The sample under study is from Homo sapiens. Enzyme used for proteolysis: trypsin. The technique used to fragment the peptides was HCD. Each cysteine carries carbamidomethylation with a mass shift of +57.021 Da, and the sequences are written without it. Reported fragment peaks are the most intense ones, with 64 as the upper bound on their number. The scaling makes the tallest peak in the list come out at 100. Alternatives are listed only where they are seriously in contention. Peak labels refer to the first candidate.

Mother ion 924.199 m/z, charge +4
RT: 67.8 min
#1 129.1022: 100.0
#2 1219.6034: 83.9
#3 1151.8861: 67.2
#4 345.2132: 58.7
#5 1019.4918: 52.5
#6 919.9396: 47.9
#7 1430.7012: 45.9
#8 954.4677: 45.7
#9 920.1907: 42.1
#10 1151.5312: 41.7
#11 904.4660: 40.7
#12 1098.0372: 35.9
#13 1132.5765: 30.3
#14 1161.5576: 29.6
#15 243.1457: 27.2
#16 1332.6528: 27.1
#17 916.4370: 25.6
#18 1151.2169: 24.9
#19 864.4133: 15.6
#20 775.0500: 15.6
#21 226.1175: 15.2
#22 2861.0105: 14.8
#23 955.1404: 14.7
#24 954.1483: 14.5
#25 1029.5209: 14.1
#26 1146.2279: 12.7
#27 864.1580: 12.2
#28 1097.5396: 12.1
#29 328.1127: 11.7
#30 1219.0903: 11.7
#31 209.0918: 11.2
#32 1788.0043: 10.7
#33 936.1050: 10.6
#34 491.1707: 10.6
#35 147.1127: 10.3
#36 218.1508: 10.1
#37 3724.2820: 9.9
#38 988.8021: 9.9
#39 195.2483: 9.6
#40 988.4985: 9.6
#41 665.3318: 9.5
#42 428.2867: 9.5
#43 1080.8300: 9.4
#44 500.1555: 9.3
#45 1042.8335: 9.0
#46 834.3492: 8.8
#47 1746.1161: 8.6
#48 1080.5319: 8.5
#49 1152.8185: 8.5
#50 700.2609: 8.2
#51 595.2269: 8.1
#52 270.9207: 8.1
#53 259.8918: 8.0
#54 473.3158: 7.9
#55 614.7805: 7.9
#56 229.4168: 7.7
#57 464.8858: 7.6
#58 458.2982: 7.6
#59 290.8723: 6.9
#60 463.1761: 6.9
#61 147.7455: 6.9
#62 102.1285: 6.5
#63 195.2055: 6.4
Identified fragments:
- 147.1127: y1
- 345.2132: y3
- 458.2982: y4
- 1430.7012: y13
- 1097.5396: y20^2+
- 1219.0903: y23^2+
- 1332.6528: y25^2+
- 954.1483: y27^3+
- 1080.5319: y30^3+
- 1151.2169: y32^3+
- 243.1457: b2
- 129.1022: y1-18
- 226.1175: b2-17
- 919.9396: p-17^4+
- 328.1127: int PDD
- 920.1907: p-17^4+ isotope
Match: KNPDDYTPVNIDGAHAQRVGDVQGQESESQLPTK
Certainty: highly likely, 90%
Chemical formula: C155H245N47O58 | Calculated mass: 3692.7667 Da | Matched intensity: 36% | Protein match: Deubiquitinating protein VCPIP1 (VCPIP1, Q96JH7) | Taxon: Homo sapiens | Observed mass: 3692.767 Da | Order taken from the database: K1-N2, P3-D4, D5-T7, P8-V9, N10-I11, D12-A14, H15-D21, V22-Q30, P32-T33